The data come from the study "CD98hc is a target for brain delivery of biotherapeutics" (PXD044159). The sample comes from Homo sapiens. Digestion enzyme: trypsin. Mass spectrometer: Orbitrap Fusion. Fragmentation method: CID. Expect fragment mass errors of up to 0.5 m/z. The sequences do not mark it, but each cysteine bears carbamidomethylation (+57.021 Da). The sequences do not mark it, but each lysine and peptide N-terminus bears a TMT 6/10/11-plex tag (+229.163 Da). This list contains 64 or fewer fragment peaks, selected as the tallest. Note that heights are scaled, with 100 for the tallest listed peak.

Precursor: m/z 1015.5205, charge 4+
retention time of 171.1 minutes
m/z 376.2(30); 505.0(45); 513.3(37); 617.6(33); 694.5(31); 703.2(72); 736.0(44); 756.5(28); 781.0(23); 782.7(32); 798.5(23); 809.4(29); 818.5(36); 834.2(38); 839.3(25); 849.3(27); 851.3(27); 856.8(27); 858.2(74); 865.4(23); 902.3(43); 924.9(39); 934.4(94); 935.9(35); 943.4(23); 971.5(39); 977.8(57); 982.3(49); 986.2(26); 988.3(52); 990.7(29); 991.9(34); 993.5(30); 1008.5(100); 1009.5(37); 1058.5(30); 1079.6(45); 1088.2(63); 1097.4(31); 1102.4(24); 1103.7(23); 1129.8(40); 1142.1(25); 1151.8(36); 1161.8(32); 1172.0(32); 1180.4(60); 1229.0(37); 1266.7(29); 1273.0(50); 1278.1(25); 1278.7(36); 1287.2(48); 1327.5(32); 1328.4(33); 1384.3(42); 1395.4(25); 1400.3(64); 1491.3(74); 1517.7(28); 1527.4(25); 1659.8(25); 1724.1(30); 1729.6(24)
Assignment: MFILDRVEGDTCSLNEFTITGSTYAPIGEVHK [99%]
Chemical formula: C174[13C]8H286N42[15N]2O56S2
Theoretical neutral mass: 4058.0535 Da
Intensity explained: 25%
Cleavages seen: 12 of 31
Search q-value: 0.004
Protein match: Sarcoplasmic/endoplasmic reticulum calcium ATPase 2 (ATP2A2, P16615)
Observed mass: 4058.053 Da
Fragment ions: y1 +K = 376.2, y2 +H = 513.3, y5 +GEV = 798.5, y7 +PI = 1008.5, y7++ = 505.0, y8 +A = 1079.6, y14++ = 851.3, y18++ = 1097.4, y22++ = 1327.5, b5 = 849.3, b8++ +RVE = 617.6, b28++ = 1659.8, b29++ +E = 1724.1, b15++ or y7-H2O = 990.7, b20-NH3++ or b20-H2O++ = 1278.1, b25-NH3++ or b25-H2O++ = 1517.7, y7 isotope = 1009.5